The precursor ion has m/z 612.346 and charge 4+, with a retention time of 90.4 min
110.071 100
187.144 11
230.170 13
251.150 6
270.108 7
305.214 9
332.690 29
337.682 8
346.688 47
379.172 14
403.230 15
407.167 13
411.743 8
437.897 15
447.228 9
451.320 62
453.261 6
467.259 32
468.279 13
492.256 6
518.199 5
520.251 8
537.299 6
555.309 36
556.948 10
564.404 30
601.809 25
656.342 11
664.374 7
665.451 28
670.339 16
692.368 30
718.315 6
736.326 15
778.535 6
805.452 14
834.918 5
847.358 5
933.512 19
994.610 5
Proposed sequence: [+304.2071]-YSHLQPGDHLTDITLK[+304.2071]
Confidence: 99%
PTMs: a TMTpro tag on the N-terminus and a TMTpro tag on K16; Calculated monoisotopic mass: 2445.3513 Da; Bonds covered: 12 of 15; Observed mass: 2445.355 Da; Order taken from the database: P6-D8, T11-D12
Ion assignments: 110.071 is immonium H; 251.150 is HL internal; 270.108 is PGD internal; 305.214 is cleaved tag; 337.682 is b3-H2O(2+); 346.688 is b3(2+); 403.230 is b4(2+); 407.167 is PGDH internal; 447.228 is b9(3+); 451.320 is y1; 467.259 is b5(2+); 468.279 is b1; 520.251 is PGDHL internal; 537.299 is b2-H2O; 555.309 is b2; 556.948 is b12(3+); 564.404 is y2; 601.809 is b8(2+); 664.374 is a3; 665.451 is y3; 670.339 is b9(2+); 692.368 is b3; 778.535 is y4; 805.452 is b4; 834.918 is b12(2+); 933.512 is b5; 994.610 is y6

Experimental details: The sample was sourced from Homo sapiens. The digest was prepared with trypsin. Fragment spectra were generated by HCD and measured on Orbitrap Exploris 480.